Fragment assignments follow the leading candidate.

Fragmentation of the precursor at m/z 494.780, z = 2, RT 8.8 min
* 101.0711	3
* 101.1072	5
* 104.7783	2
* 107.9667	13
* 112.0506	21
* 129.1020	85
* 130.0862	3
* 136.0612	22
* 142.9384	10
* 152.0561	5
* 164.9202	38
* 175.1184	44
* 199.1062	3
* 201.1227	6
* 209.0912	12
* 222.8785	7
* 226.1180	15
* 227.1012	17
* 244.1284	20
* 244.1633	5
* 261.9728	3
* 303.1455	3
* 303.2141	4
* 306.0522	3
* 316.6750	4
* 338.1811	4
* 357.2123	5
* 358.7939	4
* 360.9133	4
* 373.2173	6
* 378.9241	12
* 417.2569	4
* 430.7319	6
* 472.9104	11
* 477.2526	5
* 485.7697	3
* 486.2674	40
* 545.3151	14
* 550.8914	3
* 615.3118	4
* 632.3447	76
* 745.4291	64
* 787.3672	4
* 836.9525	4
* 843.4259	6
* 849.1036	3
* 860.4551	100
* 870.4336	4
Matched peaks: 175.1184: y1; 303.2141: y2; 417.2569: y3; 545.3151: y4; 632.3447: y5; 316.6750: y5^2+; 745.4291: y6; 373.2173: y6^2+; 860.4551: y7; 430.7319: y7^2+; 244.1284: b2; 357.2123: b3; 843.4259: y7-17; 226.1180: b2-18; 227.1012: b2-17; 101.1072: a1; 485.7697: precursor-18^2+; 486.2674: precursor-17^2+; 201.1227: int IS; 101.0711: imm Q
Assignment: KDISQNKR
Chance of being right: 99%
Calculated mass: 987.5461 Da
Share of listed intensity explained: 60%
Neutral mass: 987.545 Da
Order not fixed by the main ion series: none

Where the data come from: Material from Homo sapiens was analysed. Sample conditions: run type: fraction series; strain: MHCC97H; material: cells; health: hepatocellular carcinoma; method: Q Exactive, data-dependent LC-MS/MS. How were the ions fragmented? By HCD.